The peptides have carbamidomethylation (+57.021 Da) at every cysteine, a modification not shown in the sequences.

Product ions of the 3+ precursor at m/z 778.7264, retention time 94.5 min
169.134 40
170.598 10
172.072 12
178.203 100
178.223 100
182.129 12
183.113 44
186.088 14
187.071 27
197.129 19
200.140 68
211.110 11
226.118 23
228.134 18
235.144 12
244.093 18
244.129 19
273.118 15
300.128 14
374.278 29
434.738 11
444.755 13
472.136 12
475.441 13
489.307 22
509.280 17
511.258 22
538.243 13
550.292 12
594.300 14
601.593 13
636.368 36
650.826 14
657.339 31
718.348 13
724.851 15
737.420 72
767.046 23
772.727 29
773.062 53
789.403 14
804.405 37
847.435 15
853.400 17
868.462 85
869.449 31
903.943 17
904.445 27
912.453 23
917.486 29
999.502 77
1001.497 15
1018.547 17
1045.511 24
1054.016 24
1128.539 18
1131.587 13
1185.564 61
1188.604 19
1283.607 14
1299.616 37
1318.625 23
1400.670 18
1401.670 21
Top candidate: QVGNKFFLTNGEMMTFDKVK, probability 99%
Elemental formula: C105H164N26O30S2
Error: +1.1 ppm
Intensity explained: 59%
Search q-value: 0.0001
Neutral mass: 2333.157 Da
Fragment assignments: int(GN) (172.07) | int(GE) (187.07) | a2 (200.14) | b2-NH3 (211.11) | b2 (228.13) | int(DK) (244.13) | int(TNG) (273.12) | y3 (374.28) | y7^2+ (434.74) | y4 (489.31) | b5-H2O (509.28) | y5 (636.37) | b6-NH3 (657.34) | b13-H2O^2+ (724.85) | y6 (737.42) | precursor-H2O^3+ (772.73) | precursor-NH3^3+ (773.06) | b7-NH3 (804.41) | y7 (868.46) | y15^2+ (904.45) | b8-NH3 (917.49) | y8 (999.50) | b9-NH3 (1018.55) | y18-NH3^2+ (1045.51) | y18^2+ (1054.02) | y9 (1128.54) | b10-H2O (1131.59) | y10 (1185.56) | b11-H2O (1188.60) | y11 (1299.62) | b12-NH3 (1318.63) | y12 (1400.67) | y12 isotope (1401.67)

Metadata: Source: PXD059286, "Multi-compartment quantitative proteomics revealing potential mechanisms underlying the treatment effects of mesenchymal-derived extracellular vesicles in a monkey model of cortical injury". The material is from Macaca mulatta. Digestion: trypsin. Fragmentation: HCD; instrument: Orbitrap Fusion Lumos.